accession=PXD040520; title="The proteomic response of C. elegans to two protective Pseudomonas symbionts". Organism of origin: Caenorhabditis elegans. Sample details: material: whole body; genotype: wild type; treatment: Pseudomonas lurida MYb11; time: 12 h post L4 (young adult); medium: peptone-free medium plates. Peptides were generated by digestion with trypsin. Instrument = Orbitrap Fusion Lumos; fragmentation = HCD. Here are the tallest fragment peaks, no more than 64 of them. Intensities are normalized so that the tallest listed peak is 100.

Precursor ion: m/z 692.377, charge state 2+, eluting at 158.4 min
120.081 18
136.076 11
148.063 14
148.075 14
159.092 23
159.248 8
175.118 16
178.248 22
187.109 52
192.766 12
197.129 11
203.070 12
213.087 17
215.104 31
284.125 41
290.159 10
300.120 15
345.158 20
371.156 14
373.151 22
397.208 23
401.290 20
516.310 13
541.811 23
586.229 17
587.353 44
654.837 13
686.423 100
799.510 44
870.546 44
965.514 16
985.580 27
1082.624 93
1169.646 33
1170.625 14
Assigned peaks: 686.42 = y6+; 1082.62 = y10+; 187.11 = a2+; 870.55 = y8+; 799.51 = y7+; 587.35 = y5+; 284.13 = b3-H2O+; 1169.65 = y11+; 215.10 = b2+; 985.58 = y9+; 397.21 = int(PDAI); 541.81 = y10++; 401.29 = y3+; 213.09 = int(PD); 175.12 = y1+; 300.12 = int(SPD); 371.16 = int(SPDA); 516.31 = y4+
Proposed peptide: DVSPDAIVADILR
Estimated probability: 99%
Modified residues: none | Theoretical neutral mass: 1382.7405 Da | Explained intensity: 72% | Bonds covered: 10 of 12 | Protein: Nuclear anchorage protein 1 (anc-1, Q9N4M4) | Taxon: Caenorhabditis elegans | Residues whose order the peaks leave open: D1-V2